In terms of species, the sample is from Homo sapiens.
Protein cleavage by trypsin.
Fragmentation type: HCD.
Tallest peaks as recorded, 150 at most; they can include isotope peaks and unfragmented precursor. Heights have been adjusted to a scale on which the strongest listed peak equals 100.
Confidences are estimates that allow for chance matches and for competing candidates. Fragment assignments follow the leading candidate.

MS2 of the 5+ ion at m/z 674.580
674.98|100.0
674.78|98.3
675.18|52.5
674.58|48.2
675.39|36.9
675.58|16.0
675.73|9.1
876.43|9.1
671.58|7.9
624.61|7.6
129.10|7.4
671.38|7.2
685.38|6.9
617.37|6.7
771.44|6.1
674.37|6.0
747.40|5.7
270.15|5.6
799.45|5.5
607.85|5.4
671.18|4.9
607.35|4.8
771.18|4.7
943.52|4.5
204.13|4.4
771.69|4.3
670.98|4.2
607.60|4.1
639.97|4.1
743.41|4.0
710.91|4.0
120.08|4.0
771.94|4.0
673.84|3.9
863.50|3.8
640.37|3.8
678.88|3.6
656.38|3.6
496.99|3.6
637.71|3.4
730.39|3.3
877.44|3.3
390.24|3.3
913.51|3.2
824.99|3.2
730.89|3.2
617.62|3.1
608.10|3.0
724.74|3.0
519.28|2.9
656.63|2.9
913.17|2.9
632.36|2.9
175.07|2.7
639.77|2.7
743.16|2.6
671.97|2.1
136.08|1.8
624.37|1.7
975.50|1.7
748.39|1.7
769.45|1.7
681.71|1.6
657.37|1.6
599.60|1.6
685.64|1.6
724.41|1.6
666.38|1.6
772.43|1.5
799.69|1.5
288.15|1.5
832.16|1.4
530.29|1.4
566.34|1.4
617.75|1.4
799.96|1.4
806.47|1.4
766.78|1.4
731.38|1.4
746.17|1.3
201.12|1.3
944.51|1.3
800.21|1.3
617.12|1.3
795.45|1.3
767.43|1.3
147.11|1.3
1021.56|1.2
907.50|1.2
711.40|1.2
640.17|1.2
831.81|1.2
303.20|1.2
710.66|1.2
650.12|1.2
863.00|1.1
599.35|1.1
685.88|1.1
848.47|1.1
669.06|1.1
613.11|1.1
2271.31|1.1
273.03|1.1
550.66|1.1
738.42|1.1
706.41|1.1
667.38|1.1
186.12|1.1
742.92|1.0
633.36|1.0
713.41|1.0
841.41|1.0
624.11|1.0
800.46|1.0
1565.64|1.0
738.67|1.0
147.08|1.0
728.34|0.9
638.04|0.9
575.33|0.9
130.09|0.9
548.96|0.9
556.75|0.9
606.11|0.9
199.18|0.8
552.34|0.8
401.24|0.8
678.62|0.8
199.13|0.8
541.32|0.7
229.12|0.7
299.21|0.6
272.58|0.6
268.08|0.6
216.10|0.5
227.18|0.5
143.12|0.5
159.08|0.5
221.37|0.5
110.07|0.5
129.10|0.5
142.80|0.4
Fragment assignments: 129.10: y1-H2O; 130.09: y1-NH3; 147.08: a2; 147.11: y1; 175.07: b2; 186.12: y2-H2O; 204.13: y2; 270.15: b3-H2O; 288.15: b3; 299.21: int(KGL); 303.20: y3; 390.24: y4; 401.24: b4; 519.28: y5; 530.29: b5; 548.96: y16³⁺; 632.36: y6; 633.36: y6 M+1; 639.77: y32⁵⁺; 639.97: y32⁵⁺ M+1; 640.17: y32⁵⁺ M+2; 640.37: b6-H2O; 670.98: parent-H2O⁵⁺; 671.18: parent-NH3⁵⁺; 671.38: parent-NH3⁵⁺ M+1; 671.58: parent-NH3⁵⁺ M+2; 674.58: parent⁵⁺; 674.78: parent⁵⁺ M+1; 674.98: parent⁵⁺ M+2; 675.18: parent⁵⁺ M+3; 730.39: y14²⁺; 730.89: y14²⁺ M+1; 731.38: y14²⁺ M+2; 747.40: y7; 766.78: y23³⁺; 806.47: b17²⁺; 831.81: b26³⁺; 863.00: b18²⁺; 876.43: y8; 877.44: y8 M+1; 913.17: b28³⁺; 913.51: b28³⁺ M+1; 943.52: b9; 944.51: b9 M+1; 975.50: y9; 1021.56: y21²⁺
Peptide call: SSLLEKGLDGAKKAVGGLGKLGKDAVEDLESVGK
Certainty: 99%
Theoretical neutral mass: 3367.8562 Da
Intensity explained: 62%
Taxon: Homo sapiens
Order not fixed by the main ion series: K6-D9, G10-A11, A14-G17, G19-K20, L21-A25